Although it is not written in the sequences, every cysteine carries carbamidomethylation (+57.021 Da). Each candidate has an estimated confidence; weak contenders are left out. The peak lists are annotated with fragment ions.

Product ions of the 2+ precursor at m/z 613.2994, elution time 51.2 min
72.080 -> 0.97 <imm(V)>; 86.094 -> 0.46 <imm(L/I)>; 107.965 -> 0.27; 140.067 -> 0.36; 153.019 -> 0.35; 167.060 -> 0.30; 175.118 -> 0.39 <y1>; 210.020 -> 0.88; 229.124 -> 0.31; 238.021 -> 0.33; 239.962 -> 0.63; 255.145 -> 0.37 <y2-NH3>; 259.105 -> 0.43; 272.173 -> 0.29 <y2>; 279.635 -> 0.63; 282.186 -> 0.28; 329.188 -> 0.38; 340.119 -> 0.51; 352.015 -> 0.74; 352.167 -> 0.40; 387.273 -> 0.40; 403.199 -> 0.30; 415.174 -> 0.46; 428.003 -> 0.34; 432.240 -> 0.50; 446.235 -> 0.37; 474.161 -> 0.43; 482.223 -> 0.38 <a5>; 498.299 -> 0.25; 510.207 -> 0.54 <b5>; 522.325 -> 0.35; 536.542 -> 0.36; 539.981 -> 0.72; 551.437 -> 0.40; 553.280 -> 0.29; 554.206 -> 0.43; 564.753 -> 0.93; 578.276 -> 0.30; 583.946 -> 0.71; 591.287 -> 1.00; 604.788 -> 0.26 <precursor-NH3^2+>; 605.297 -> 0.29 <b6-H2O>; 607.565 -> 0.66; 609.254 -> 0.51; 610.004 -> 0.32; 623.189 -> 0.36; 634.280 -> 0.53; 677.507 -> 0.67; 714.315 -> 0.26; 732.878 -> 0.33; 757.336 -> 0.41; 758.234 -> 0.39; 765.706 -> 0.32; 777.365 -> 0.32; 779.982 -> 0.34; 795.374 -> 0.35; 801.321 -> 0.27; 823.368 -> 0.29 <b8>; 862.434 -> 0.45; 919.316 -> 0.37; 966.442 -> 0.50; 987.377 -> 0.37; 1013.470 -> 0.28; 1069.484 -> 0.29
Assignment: TTGVELAEMPR + a sodium ion in place of a proton (+21.982 Da) (site open)
Chance of being right: 25%
Could also be: -
Observed mass: 1224.584 Da

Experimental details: The biological source of the sample is Haloferax mediterranei ATCC 33500. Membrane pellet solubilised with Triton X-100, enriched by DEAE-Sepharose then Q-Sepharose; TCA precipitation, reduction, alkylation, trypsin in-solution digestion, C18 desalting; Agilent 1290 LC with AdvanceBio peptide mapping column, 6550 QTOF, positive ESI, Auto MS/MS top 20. The sample: strain: R-4 (ATCC 33500); material: membrane fraction (detergent micelles); genotype: wild type; treatment: anaerobic with 50 mM nitrate (denitrifying); time: 6 days anaerobic incubation; medium: 20% salt water with 0.5% yeast extract; extract: Triton X-100 solubilised membrane proteins; method: reversed-phase peptide LC, positive ESI QTOF, Auto MS/MS. Enzyme used for proteolysis: trypsin. For these spectra the fragmentation method was CID.